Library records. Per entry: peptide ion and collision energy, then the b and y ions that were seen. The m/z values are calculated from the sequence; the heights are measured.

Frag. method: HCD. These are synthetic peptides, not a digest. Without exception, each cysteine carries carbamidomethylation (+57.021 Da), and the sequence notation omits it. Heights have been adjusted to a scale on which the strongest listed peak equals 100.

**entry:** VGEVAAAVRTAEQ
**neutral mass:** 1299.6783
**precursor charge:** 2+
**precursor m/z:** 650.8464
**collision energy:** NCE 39
147.0764 5% "y1"
157.0972 44% "b2"
286.1397 92% "b3"
385.2082 5% "b4"
456.2453 2% "b5"
527.2824 2% "b6"
598.3195 2% "b7"
604.3049 14% "y5"
703.3734 21% "y6"
774.4105 34% "y7"
845.4476 66% "y8"
853.4890 2% "b9"
916.4847 100% "y9"
954.5367 1% "b10"
1015.5531 23% "y10"
1025.5739 2% "b11"
1144.5957 3% "y11"
1154.6165 3% "b12"
1201.6172 15% "y12"
$$$$

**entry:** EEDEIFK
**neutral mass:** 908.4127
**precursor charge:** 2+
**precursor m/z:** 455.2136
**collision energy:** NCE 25
147.1128 47% "y1"
259.0925 4% "b2"
294.1812 100% "y2"
326.1711 4% "y5^2"
407.2653 46% "y3"
536.3079 19% "y4"
651.3348 73% "y5"
780.3774 7% "y6"
$$$$

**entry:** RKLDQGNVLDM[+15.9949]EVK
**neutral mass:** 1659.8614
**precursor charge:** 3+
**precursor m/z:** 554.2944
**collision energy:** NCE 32
147.1128 14% "y1"
246.1812 19% "y2"
257.1608 7% "b4^2"
285.2033 2% "b2"
349.7008 8% "b6^2"
375.2238 6% "y3"
398.2874 5% "b3"
406.7223 30% "b7^2"
425.2230 5% "y7^2"
456.2565 21% "b8^2"
512.7985 2% "b9^2"
513.3143 33% "b4"
522.2592 16% "y4"
570.3120 11% "b10^2"
637.2861 61% "y5"
641.3729 12% "b5"
643.8297 6% "b11^2"
698.3944 19% "b6"
708.3510 7% "b12^2"
750.3702 100% "y6"
812.4373 40% "b7"
849.4387 28% "y7"
911.5057 9% "b8"
963.4816 8% "y8"
1020.5031 7% "y9"
1024.5898 2% "b9"
$$$$

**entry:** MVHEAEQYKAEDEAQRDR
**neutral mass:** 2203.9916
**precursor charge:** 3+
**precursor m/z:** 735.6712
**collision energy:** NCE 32
175.1190 33% "y1"
231.1162 6% "b2"
290.1459 2% "y2"
323.1750 6% "y5^2"
368.1751 44% "b3"
387.6963 21% "y6^2"
445.2097 6% "y7^2"
497.2177 15% "b4"
545.2496 4% "y9^2"
568.2548 6% "b5"
609.2971 6% "y10^2"
645.3427 2% "y5"
690.8287 8% "y11^2"
697.2974 4% "b6"
754.8580 15% "y12^2"
774.3853 8% "y6"
819.3793 25% "y13^2"
825.3560 2% "b7"
854.8979 94% "y14^2"
889.4122 4% "y7"
919.4192 100% "y15^2"
987.9487 48% "y16^2"
1015.9473 4% "b17^2"
1037.4829 4% "y17^2"
$$$$

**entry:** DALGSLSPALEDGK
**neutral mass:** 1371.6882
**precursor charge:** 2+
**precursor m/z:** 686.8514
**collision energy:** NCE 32
147.1128 1% "y1"
187.0713 50% "b2"
204.1343 11% "y2"
300.1554 20% "b3"
319.1612 15% "y3"
357.1768 13% "b4"
365.1925 3% "y7^2"
408.7085 2% "y8^2"
444.2089 9% "b5"
448.2038 19% "y4"
557.2930 3% "b6"
561.2878 16% "y5"
593.8193 1% "y12^2"
632.3250 6% "y6"
644.3250 3% "b7"
729.3777 100% "y7"
816.4098 89% "y8"
929.4938 33% "y9"
1016.5259 30% "y10"
1073.5474 95% "y11"
1186.6313 5% "y12"
$$$$

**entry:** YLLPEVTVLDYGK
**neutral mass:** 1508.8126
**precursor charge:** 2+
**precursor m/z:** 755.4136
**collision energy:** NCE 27
204.1343 2% "y2"
277.1547 92% "b2"
367.1976 6% "y3"
390.2387 11% "b3"
482.2245 4% "y4"
560.7979 63% "y10^2"
595.3086 6% "y5"
617.3399 29% "y11^2"
694.3770 4% "y6"
795.4247 11% "y7"
894.4931 10% "y8"
1023.5357 6% "y9"
1120.5885 100% "y10"
1233.6725 14% "y11"
$$$$

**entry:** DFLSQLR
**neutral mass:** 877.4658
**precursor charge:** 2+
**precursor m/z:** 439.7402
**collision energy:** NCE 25
175.1190 4% "y1"
263.1026 55% "b2"
288.2030 5% "y2"
308.6925 6% "y5^2"
376.1867 5% "b3"
382.2267 1% "y6^2"
416.2616 10% "y3"
503.2936 95% "y4"
616.3777 100% "y5"
$$$$

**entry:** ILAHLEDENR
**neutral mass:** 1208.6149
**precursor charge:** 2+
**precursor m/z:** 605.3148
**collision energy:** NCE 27
175.1190 5% "y1"
227.1754 21% "b2"
289.1619 15% "y2"
298.2125 5% "b3"
418.2045 14% "y3"
435.2714 21% "b4"
456.7121 80% "y7^2"
492.2307 100% "y8^2"
533.2314 9% "y4"
548.3555 16% "b5"
548.7727 42% "y9^2"
662.2740 36% "y5"
677.3981 4% "b6"
775.3581 48% "y6"
792.4250 9% "b7"
912.4170 22% "y7"
921.4677 8% "b8"
983.4541 36% "y8"
1035.5105 2% "b9"
1096.5382 3% "y9"
$$$$

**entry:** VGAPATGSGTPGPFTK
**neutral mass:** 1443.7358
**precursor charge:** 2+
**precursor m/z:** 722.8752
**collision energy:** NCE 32
147.1128 5% "y1"
157.0972 24% "b2"
228.1343 11% "b3"
248.1605 10% "y2"
325.1870 6% "b4"
395.2289 2% "y3"
396.2242 4% "b5"
492.2816 11% "y4"
497.2718 3% "b6"
525.2667 2% "y11^2"
549.3031 7% "y5"
609.3117 100% "y13^2"
644.8303 11% "y14^2"
646.3559 93% "y6"
747.4036 7% "y7"
799.3945 2% "b10"
804.4250 16% "y8"
891.4570 17% "y9"
948.4785 46% "y10"
953.4687 1% "b12"
1049.5262 54% "y11"
1050.5215 24% "b13"
1120.5634 24% "y12"
1217.6161 18% "y13"
1345.6747 2% "y15"
$$$$

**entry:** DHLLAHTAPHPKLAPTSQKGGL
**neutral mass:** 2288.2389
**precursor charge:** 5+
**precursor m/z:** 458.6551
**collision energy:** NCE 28
132.1019 17% "y1"
189.1234 4% "y2"
240.1343 11% "b4^2"
246.1448 3% "y3"
251.6528 4% "y5^2"
253.0931 56% "b2"
295.1689 20% "y6^2"
344.1823 23% "b6^2"
365.1894 15% "b10^3"
366.1772 23% "b3"
374.2398 63% "y4"
394.2191 15% "y8^2"
394.7061 13% "b7^2"
430.2247 20% "b8^2"
440.2387 10% "b12^3"
477.9334 6% "b13^3"
478.7511 7% "b9^2"
479.2613 15% "b4"
486.2797 14% "y10^2"
501.2877 13% "y15^3"
501.6124 68% "b14^3"
502.2984 62% "y5"
533.9633 4% "b15^3"
547.2805 32% "b10^2"
550.2984 18% "b5"
567.6459 15% "b16^3"
589.3304 100% "y6"
639.3428 4% "b18^3"
690.3781 14% "y7"
715.9094 3% "y14^2"
751.9150 4% "b14^2"
788.4050 3% "b7"
859.4421 8% "b8"
1093.5537 3% "b10"
$$$$

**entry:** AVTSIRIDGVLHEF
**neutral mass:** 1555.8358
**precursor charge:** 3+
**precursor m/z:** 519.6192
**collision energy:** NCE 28
166.0863 2% "y1"
171.1128 19% "b2"
272.1605 2% "b3"
432.1878 6% "y3"
543.2905 1% "y9^2"
545.2719 3% "y4"
599.8326 5% "y10^2"
643.3486 16% "y11^2"
644.3402 2% "y5"
693.8724 100% "y12^2"
701.3617 2% "y6"
743.4066 3% "y13^2"
$$$$